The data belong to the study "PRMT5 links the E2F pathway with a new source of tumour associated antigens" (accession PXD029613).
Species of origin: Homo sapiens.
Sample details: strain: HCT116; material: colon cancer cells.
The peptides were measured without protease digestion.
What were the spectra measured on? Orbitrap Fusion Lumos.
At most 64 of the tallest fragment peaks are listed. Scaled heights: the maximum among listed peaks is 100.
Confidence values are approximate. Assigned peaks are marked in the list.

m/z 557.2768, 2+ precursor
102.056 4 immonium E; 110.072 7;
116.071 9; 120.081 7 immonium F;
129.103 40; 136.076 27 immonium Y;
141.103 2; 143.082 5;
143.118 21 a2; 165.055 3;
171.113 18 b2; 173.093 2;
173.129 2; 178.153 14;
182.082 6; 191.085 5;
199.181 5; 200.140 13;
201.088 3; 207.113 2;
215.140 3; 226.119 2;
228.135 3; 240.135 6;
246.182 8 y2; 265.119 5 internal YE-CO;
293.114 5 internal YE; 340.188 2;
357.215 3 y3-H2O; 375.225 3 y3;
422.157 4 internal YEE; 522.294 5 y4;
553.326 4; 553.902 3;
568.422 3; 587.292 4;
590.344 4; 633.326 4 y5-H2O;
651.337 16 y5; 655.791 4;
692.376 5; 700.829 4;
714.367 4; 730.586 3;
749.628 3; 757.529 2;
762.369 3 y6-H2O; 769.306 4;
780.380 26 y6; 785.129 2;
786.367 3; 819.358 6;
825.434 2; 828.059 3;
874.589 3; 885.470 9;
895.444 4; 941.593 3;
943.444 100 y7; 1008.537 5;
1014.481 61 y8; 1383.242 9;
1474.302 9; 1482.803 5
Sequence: VAYEEFEKV, confident
Modifications: none | Elemental formula: C52H76N10O17 | Explained intensity: 57% | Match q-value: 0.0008 | Protein: Cytoplasmic dynein 1 heavy chain 1 (DYNC1H1, Q14204) | Residues: 404-412 | Protein's organism: Homo sapiens | Observed mass: 1112.539 Da | Order not shown by the fragments: K8-V9